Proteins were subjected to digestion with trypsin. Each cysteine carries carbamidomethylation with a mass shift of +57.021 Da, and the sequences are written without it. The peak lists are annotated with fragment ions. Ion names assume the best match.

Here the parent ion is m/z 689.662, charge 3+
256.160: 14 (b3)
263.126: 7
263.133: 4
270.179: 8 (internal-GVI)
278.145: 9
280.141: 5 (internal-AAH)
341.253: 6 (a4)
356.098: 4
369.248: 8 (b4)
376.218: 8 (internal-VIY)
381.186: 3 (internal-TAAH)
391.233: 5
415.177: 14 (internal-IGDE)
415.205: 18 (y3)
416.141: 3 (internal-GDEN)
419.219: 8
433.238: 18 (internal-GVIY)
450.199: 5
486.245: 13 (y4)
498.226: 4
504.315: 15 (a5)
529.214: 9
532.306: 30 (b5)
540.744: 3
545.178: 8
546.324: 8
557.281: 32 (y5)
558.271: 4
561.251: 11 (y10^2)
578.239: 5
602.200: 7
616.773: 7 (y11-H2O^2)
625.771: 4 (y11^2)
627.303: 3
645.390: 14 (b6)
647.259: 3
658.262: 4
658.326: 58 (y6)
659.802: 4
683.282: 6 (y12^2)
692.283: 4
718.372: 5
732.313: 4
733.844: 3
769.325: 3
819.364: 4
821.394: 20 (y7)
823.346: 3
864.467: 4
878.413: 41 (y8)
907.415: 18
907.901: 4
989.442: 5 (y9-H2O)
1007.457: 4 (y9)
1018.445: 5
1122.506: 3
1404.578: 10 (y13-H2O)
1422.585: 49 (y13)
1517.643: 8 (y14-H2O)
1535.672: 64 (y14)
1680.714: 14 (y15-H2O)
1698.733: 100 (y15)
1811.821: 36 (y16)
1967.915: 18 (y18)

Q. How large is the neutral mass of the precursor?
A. That works out to 2065.964 Da: (m/z − 1.00728) × 3.

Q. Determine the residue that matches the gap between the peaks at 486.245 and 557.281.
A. Difference 71.036, in line with alanine (A) (residue mass 71.037).

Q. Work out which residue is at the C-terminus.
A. Lysine, written K.

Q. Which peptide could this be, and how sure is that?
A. VGVIYIGDENEGYTAAHMK
Match confidence: 99%

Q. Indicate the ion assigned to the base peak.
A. mz=1698.733; ion=y15; description=the last 15 residues (YIGDENEGYTAAHMK), charge 1+